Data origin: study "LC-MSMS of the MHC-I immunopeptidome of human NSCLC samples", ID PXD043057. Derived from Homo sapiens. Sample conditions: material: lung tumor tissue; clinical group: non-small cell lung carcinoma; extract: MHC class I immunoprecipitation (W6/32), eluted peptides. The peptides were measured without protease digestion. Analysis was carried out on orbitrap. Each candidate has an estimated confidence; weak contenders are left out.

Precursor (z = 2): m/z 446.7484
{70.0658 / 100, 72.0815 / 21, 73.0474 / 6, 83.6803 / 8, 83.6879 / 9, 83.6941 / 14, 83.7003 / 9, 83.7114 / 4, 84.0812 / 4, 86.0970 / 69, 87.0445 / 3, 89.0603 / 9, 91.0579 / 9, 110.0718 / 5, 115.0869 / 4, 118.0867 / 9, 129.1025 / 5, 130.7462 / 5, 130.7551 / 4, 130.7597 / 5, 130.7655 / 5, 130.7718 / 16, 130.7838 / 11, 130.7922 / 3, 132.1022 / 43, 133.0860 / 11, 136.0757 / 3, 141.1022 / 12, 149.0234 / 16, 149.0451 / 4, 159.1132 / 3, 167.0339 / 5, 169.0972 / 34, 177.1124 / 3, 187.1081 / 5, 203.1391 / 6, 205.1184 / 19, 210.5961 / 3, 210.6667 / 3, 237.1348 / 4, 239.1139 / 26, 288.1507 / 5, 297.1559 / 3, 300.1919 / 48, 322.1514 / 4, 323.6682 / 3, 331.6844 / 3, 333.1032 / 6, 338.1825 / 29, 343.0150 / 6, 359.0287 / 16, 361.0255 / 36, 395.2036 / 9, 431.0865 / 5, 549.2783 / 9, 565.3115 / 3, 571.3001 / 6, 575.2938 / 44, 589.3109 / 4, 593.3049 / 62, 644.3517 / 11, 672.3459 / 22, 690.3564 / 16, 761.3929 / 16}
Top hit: THVGPTPAI (confidence 99%)
Formula: C40H65N11O12; Calculated mass: 891.4814 Da; Matched intensity: 64%; Backbone bonds with an ion: 6 of 8; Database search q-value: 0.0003; Taxon: Homo sapiens; Order not fixed by the main ion series: T1-H2, P5-T6
Identified fragments: [(132.1022, "y1"), (203.1391, "y2"), (300.1919, "y3"), (239.1139, "b2"), (338.1825, "b3"), (395.2036, "b4"), (593.3049, "b6"), (297.1559, "b6++"), (690.3564, "b7"), (761.3929, "b8"), (575.2938, "b6-H2O"), (288.1507, "b6-H2O++"), (672.3459, "b7-H2O"), (565.3115, "a6"), (141.1022, "internal PA-CO"), (169.0972, "internal PA"), (237.1348, "internal HV"), (70.0658, "P immonium"), (72.0815, "V immonium"), (86.0970, "L/I immonium"), (110.0718, "H immonium")]